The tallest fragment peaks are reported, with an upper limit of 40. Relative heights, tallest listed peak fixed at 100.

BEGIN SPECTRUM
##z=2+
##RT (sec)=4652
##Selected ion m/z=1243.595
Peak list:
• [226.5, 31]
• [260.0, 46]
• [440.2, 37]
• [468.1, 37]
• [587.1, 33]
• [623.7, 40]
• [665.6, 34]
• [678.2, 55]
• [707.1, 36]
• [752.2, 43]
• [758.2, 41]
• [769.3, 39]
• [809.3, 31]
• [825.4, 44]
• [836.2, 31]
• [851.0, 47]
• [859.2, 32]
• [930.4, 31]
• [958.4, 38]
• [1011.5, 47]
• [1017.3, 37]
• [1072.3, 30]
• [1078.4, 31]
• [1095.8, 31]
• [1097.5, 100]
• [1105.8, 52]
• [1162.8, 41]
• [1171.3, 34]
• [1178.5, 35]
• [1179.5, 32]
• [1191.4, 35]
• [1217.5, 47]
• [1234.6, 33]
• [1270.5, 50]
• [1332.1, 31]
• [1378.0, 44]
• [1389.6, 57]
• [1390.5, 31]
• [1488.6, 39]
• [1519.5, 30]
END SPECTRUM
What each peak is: 260.0: y2 +IK | 678.2: y6 | 1017.3: y9 +PEI | 1217.5: y11 +LS | 1389.6: y13 +GD | 1488.6: y14 +V | 1078.4: y19(2+) | 468.1: b4 | 752.2: b6 +FH | 1097.5: b9 +VFV | 587.1: a5 | 1234.6: precursor-18(2+) | 1390.5: y13 13C
Peptide: SQDHFHVFVGDLSPEISTDDIK
Conf.: probable, 90%
Next best: none
Modifications: none
Formula: C110H164N28O38
Monoisotopic mass: 2485.1761 Da
Matched intensity: 37%
Backbone bonds with an ion: 9 of 21
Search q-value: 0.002
Residues the ladder does not order: S1-D3, F5-H6, V7-F8, G10-D11, L12-S13, P14-I16, S17-D20, I21-K22

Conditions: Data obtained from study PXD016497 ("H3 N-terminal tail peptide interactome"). This sample is of Xenopus laevis origin. Experimental condition: material: egg extract; extract: biotinylated H3.3 N-terminal tail peptide pull-down, streptavidin beads. The sample was digested using trypsin. Instrument and fragmentation method: Orbitrap Fusion, HCD. Fragment tolerance: 0.5 m/z.